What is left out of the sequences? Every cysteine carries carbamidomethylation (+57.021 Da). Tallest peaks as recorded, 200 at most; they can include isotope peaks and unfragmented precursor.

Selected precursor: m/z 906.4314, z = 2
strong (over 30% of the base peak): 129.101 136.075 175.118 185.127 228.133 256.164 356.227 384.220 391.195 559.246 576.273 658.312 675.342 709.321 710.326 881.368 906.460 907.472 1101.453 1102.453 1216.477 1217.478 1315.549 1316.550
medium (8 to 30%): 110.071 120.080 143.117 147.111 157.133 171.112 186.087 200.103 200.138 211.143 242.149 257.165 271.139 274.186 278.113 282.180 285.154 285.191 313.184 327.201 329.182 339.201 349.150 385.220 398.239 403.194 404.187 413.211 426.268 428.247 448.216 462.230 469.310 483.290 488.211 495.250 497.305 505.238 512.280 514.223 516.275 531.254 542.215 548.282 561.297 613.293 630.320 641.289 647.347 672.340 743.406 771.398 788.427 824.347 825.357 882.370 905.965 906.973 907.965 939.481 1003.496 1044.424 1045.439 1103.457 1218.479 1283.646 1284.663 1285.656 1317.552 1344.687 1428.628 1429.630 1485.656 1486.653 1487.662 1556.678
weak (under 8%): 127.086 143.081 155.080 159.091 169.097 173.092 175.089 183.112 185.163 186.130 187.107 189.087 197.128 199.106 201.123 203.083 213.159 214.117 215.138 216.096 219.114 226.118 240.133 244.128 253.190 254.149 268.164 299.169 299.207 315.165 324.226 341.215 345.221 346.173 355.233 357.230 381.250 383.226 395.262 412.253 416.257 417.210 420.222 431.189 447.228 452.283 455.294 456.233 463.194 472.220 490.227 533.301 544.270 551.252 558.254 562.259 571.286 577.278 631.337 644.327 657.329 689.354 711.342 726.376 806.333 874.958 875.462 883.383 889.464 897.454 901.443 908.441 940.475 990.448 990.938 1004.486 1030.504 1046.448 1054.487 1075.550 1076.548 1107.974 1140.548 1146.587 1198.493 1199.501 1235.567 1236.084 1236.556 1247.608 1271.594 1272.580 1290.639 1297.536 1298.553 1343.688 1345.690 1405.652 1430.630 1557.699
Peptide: LAAAGIVDGYGN[Deamidated]GTFGGDR
Estimated probability: 0.98
Runners-up: none found
PTMs: deamidation on N12; Chemical formula: C78H118N22O28; Calculated mass: 1810.8486 Da; Precursor error: -0.2 ppm; Intensity explained: 44%; Measured neutral mass: 1810.848 Da; Stretches of unproven order: L1-A2, G13-T14, G16-D18
Assigned peaks: 120.08 imm(F); 136.08 imm(Y); 157.13 a2; 175.12 y1; 185.13 b2; 186.13 b2 M+1; 200.10 int. AAG; 214.12 int. AAA; 242.15 int. AGI; 256.16 b3; 257.17 b3 M+1; 271.14 int. AAAG; 278.11 int. GYG; 299.21 a4; 313.18 int. AAGI; 327.20 b4; 341.22 int. AGIV; 356.23 a5; 357.23 a5 M+1; 384.22 b5; 385.22 b5 M+1; 404.19 y4; 469.31 a6; 497.31 b6; 551.25 y5; 709.32 y7; 710.33 y7 M+1; 806.33 y8-H2O; 824.35 y8; 825.36 y8 M+1; 881.37 y9; 882.37 y9 M+1; 1044.42 y10; 1101.45 y11; 1102.45 y11 M+1; 1103.46 y11 M+2; 1216.48 y12; 1217.48 y12 M+1; 1218.48 y12 M+2; 1297.54 y13-H2O; 1315.55 y13; 1316.55 y13 M+1; 1317.55 y13 M+2; 1428.63 y14; 1429.63 y14 M+1; 1430.63 y14 M+2; 1485.66 y15; 1486.65 y15 M+1; 1487.66 y15 M+2; 1556.68 y16

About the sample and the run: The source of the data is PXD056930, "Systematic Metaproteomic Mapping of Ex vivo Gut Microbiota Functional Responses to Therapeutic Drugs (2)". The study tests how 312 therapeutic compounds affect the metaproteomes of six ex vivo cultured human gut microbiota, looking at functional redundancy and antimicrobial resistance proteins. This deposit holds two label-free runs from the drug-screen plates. Experimental condition: organism: human gut metagenome; material: feces (ex vivo cultured gut microbiota). The digesting enzyme was trypsin. Which instrument and fragmentation? Orbitrap Exploris 480 and HCD.